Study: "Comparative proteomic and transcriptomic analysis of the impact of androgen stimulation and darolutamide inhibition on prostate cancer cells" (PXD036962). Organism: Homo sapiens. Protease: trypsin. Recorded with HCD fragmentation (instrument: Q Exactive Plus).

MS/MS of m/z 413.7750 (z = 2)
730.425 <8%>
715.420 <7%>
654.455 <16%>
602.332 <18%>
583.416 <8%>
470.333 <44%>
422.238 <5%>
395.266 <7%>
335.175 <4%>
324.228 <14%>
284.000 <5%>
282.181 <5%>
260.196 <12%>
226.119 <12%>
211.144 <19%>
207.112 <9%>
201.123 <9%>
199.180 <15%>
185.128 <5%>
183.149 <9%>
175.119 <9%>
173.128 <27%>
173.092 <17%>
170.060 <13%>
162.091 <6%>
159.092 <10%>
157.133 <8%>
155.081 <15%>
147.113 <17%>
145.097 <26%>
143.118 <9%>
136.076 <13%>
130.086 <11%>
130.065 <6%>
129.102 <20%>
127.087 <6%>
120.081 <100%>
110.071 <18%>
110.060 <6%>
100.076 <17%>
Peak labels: [(147.11, "y1+"), (260.20, "y2+"), (470.33, "y4+"), (583.42, "y5+"), (654.46, "y6+"), (173.09, "b2+"), (129.10, "y1-H2O+"), (130.09, "y1-NH3+"), (155.08, "b2-H2O+"), (226.12, "b3-H2O+"), (145.10, "a2+"), (282.18, "int. ALP"), (324.23, "int. LPL"), (395.27, "int. ALPL")]
Peptide call: ATALPLLK (confidence 99%)
Explained intensity: 38%
Backbone bonds with an ion: 5 of 7
Observed mass: 825.535 Da
Order not shown by the fragments: A1-T2, P5-L6